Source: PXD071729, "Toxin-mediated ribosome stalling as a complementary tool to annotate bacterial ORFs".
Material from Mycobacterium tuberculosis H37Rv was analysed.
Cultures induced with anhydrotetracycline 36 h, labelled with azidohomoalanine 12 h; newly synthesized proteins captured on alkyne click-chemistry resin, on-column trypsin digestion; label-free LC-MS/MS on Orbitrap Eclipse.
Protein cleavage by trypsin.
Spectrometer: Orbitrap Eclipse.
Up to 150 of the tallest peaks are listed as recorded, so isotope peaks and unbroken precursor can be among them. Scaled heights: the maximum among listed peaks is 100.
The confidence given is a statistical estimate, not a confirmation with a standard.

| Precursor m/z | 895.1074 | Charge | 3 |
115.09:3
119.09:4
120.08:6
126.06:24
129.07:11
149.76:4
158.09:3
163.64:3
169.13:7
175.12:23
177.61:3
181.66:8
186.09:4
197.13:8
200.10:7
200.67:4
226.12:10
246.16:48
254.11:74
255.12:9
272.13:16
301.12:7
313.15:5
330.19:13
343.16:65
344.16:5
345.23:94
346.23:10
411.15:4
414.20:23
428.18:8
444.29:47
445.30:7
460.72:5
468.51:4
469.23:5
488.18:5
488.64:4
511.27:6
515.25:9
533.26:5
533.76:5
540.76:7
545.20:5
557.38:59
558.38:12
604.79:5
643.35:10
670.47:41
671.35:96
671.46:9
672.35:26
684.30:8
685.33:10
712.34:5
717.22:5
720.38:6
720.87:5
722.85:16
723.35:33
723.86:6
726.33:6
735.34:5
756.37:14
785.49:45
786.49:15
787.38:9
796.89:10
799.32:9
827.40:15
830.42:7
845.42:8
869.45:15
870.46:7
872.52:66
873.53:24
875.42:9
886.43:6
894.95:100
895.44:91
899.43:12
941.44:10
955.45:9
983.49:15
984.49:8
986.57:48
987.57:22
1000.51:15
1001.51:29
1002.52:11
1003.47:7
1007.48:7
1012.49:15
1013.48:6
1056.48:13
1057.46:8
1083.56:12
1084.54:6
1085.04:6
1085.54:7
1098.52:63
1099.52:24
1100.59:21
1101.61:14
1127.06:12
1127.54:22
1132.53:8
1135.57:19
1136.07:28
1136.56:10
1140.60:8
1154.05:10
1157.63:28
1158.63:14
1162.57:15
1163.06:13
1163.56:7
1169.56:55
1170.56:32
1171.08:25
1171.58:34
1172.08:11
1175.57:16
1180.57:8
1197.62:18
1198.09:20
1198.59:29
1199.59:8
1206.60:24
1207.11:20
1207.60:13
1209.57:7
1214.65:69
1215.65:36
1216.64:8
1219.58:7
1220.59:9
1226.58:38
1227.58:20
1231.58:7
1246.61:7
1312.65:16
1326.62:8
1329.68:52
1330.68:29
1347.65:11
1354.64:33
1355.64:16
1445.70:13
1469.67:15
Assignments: 175.12 [y1]; 246.16 [y2]; 345.23 [y3]; 444.29 [y4]; 557.38 [y5]; 670.47 [y6]; 785.49 [y7]; 872.52 [y8]; 986.57 [y9]; 1157.63 [y11]; 1214.65 [y12]; 1329.68 [y13]; 1135.57 [y22^2]; 1171.08 [y23^2]; 1206.60 [y24^2]; 272.13 [b2]; 343.16 [b3]; 414.20 [b4]; 515.25 [b5]; 671.35 [b6]; 869.45 [b8]; 983.49 [b9]; 1098.52 [b10]; 1169.56 [b11]; 1226.58 [b12]; 1354.64 [b13]; 1469.67 [b14]; 735.34 [b14^2]; 1219.58 [b24^2]; 158.09 [y1-NH3]; 1140.60 [y11-NH3]; 1197.62 [y12-NH3]; 1312.65 [y13-NH3]; 899.43 [y18-NH3^2]; 1127.06 [y22-NH3^2]; 1162.57 [y23-NH3^2]; 1198.09 [y24-NH3^2]; 254.11 [b2-H2O]; 540.76 [b10-H2O^2]; 604.79 [b12-H2O^2]; 726.33 [b14-H2O^2]; 643.35 [a6]; 1198.59 [a12]; 129.07 [AG internal]; 186.09 [GQ internal]; 200.10 [QA internal]; 301.12 [NDA internal]; 313.15 [PTN internal]; 428.18 [PTND internal]; 255.12 [b2-H2O M+1]; 344.16 [b3 M+1]; 346.23 [y3 M+1]; 445.30 [y4 M+1]; 558.38 [y5 M+1]; 672.35 [b6 M+1]; 786.49 [y7 M+1]; 870.46 [b8 M+1]; 873.53 [y8 M+1]; 984.49 [b9 M+1]; 987.57 [y9 M+1]; 1099.52 [b10 M+1]; 1136.07 [y22^2 M+1]; 1158.63 [y11 M+1]; 1163.06 [y23-NH3^2 M+1]; 1163.56 [y23-NH3^2 M+2]; 1170.56 [b11 M+1]; 1171.58 [y23^2 M+1]; 1172.08 [y23^2 M+2]; 1199.59 [a12 M+1]; 1207.11 [y24^2 M+1]; 1207.60 [y24^2 M+2]; 1215.65 [y12 M+1]; 1216.64 [y12 M+2]; 1227.58 [b12 M+1]; 1330.68 [y13 M+1]; 1355.64 [b13 M+1]
Suggested sequence: [+42.0106]-TQAATRPTNDAGQDGGNNSDILVVAR
Reliability: 99%
Modifications: acetylation on the N-terminus
Theoretical neutral mass: 2682.2957 Da
Precursor error: +1.7 ppm
Share of listed intensity explained: 69%
Cleavages seen: 22 of 25
Protein: Biotin synthase (bioB, P9WPQ7)
Residues: 2-27
Species: Mycobacterium tuberculosis